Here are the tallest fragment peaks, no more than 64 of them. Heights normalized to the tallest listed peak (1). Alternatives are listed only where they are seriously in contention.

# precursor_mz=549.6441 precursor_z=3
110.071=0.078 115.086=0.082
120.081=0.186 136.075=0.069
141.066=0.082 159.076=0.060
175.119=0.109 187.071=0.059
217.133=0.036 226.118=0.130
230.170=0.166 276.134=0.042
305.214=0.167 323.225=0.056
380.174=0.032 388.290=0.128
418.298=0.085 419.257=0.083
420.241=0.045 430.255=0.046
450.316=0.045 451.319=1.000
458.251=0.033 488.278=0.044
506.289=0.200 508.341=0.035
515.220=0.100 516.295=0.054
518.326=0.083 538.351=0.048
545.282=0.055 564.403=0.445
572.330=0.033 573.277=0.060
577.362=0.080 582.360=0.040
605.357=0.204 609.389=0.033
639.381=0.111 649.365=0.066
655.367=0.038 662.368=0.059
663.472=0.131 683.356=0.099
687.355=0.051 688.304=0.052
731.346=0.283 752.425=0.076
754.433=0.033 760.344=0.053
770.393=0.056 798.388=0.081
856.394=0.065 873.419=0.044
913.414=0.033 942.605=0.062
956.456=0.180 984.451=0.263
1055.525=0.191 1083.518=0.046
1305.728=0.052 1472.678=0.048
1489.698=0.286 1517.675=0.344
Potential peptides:
1) ADDGRPFPQVIK[+304.2071] | very strong, 98%
Modified residues: a TMTpro tag on K12; Monoisotopic mass: 1645.9112 Da; Error: -0.5 ppm; Bond coverage: 8 of 11; Observed mass: 1645.910 Da; Residues whose order the peaks leave open: A1-D2, D3-R5
Explained peaks:
451.319,y(1)
564.403,y(2)
663.472,y(3)
518.326,y(6)^2
187.071,b(2)
515.220,b(5)
380.174,b(7)^2
856.394,b(8)
984.451,b(9)
1083.518,b(10)
159.076,a(2)
956.456,a(9)
1055.525,a(10)
458.251,internal-GRPF
120.081,imm. F
305.214,whole tag

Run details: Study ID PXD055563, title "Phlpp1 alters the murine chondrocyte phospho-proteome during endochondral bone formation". Sample source (organism): Mus musculus. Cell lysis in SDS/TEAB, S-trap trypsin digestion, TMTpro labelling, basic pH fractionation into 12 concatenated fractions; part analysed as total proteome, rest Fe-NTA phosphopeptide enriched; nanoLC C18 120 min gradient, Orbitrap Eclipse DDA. Experimental condition: material: chondrocytes; extract: total protein (unenriched); fraction: 01. The digestion used trypsin.